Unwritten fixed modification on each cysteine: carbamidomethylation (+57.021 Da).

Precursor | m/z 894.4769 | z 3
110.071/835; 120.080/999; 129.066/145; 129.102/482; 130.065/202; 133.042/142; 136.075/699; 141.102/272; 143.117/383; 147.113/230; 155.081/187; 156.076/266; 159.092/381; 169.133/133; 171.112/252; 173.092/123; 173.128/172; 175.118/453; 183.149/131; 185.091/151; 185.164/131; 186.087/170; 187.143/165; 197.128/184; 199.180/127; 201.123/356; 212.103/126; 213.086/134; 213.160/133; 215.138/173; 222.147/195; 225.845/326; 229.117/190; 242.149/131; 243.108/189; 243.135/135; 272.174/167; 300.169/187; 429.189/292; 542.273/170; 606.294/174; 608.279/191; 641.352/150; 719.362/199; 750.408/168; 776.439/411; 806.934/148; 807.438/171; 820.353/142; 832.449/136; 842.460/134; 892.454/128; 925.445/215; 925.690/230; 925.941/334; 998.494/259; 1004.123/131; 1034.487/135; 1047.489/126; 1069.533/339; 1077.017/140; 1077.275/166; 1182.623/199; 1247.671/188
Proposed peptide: GQLNIHPGPGGSLTAVLADIEVIWSH
P(correct): 80%
Observed mass: 2680.409 Da
Ions assigned: 110.071 (imm H), 156.076 (y1), 159.092 (imm W), 186.087 (b2), 212.103 (internal-GPG), 243.108 (y2), 429.189 (y3), 542.273 (y4), 641.352 (y5), 750.408 (b16++), 806.934 (b17++), 807.438 (b17++ isotope), 842.460 (b18++), 998.494 (y8), 1069.533 (y9), 1182.623 (y10)

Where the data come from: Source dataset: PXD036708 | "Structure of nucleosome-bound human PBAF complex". The sample was prepared from Homo sapiens. Structural study of the recombinant 13-subunit human PBAF chromatin remodeling complex bound to an in vitro acetylated nucleosome in the ADP-BeF3 state. Cross-linking mass spectrometry of the PBAF-nucleosome complex supported cryo-EM model building; the three runs are repeat injections of one cross-linked sample. Experimental condition: strain: Expi293F; material: purified recombinant PBAF complex bound to acetylated nucleosome; treatment: DSS cross-linking with ADP-BeF3. Enzyme used for proteolysis: trypsin. Fragmentation: HCD; instrument: Q Exactive.